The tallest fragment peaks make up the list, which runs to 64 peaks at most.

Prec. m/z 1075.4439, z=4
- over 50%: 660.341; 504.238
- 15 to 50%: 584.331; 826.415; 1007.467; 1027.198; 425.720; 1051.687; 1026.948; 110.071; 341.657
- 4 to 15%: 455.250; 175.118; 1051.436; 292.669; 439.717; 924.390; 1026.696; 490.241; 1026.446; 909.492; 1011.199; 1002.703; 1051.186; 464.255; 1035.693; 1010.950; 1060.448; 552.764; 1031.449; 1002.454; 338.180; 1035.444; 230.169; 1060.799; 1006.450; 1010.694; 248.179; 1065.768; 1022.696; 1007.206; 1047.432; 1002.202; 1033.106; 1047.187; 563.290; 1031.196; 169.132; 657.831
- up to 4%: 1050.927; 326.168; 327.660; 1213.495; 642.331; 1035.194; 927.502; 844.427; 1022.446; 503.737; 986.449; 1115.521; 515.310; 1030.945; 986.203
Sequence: [TMT6plex]-ERS[Phospho]PVEPPLMEEEQHEEM[Oxidation]GYQHGYS[Phospho]PS[Phospho]PPQYR, 85%; something else, 15%
PTMs: a TMT 6/10/11-plex tag on the N-terminus, phosphorylation on S3, oxidation on M18, phosphorylation on S25 and phosphorylation on S27
Formula: C173[13C]4H264N46[15N]O68P3S2
Calculated mass: 4297.7404 Da
Mass error: +1.4 ppm
Protein: Elongin-A (eloa, Q803L4)
Position in protein: 105-136
Precursor neutral mass: 4297.746 Da
Residues whose order the peaks leave open: E1-R2, P4-V5, P8-L9, M10-S25, P26-S27, P29-Q30
Assignments:
y1: 175.118
y2: 338.180
y4: 563.290
y5: 660.341
y7: 924.390
b2: 515.310
b3²⁺: 341.657
b5²⁺: 439.717
b6: 1007.467
b6²⁺: 504.238
b7²⁺: 552.764
b9²⁺: 657.831
y7-H3PO4: 826.415
y10-H3PO4: 1213.495
b3-H3PO4: 584.331
b3-H3PO4²⁺: 292.669
b6-H3PO4: 909.492
b6-H3PO4²⁺: 455.250
internal PVE: 326.168
imm. H: 110.071
tag ion: 230.169

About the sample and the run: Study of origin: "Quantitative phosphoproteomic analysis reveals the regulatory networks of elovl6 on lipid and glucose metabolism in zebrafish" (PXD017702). Organism: Danio rerio. The proteins underwent trypsin digestion. Instrument = Q Exactive Plus; fragmentation = HCD.